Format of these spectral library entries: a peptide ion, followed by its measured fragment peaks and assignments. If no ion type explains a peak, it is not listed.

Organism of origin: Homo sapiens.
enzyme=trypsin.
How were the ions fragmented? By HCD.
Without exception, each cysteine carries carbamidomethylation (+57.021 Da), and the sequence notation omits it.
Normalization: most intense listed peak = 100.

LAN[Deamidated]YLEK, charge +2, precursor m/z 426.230
129.104 79 y1-H2O
130.088 29 y1-NH3
136.077 51 immonium Y
147.114 33 y1
157.135 100 a2
185.130 39 b2
258.148 40 y2-H2O
276.158 33 y2
389.244 17 y3
576.306 28 b5
649.326 49 y5-H2O
667.336 51 y5
738.375 64 y6
Reliability: 0.90

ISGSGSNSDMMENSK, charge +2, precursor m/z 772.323
129.103 80 y1-H2O
130.086 20 y1-NH3
145.061 49 internal SG
147.113 71 y1
173.129 100 a2
201.124 93 b2
214.083 18 internal SGS-H2O
232.093 18 internal SGS
234.145 49 y2
240.134 70 b3-H2O
348.189 91 y3
459.216 20 y4-H2O
477.231 83 y4
591.237 19 y5-NH3
608.272 83 y5
635.245 21 y12-NH3^2
643.759 18 y12^2
739.302 81 y6
763.316 17 parent-H2O^2
854.341 25 y7
941.364 83 y8
1055.426 72 y9
1142.443 57 y10
1199.463 89 y11
1286.490 18 y12
1343.525 74 y13
1430.546 46 y14
Reliability: 0.99

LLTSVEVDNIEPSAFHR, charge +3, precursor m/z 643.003
102.055 18 immonium E
110.071 7 immonium H
120.081 21 immonium F
175.119 20 y1
185.092 8 internal PS
187.145 9 internal LT-CO
199.181 64 a2
201.123 11 internal VE-CO
215.139 10 internal LT
227.175 26 b2
229.118 10 internal VE
357.687 23 y6^2
417.200 7 internal TSVE
617.318 12 y5
714.368 100 y6
825.392 8 y7-H2O
843.412 37 y7
956.487 9 y8
1070.526 8 y9
1185.572 18 y10
Reliability: 0.99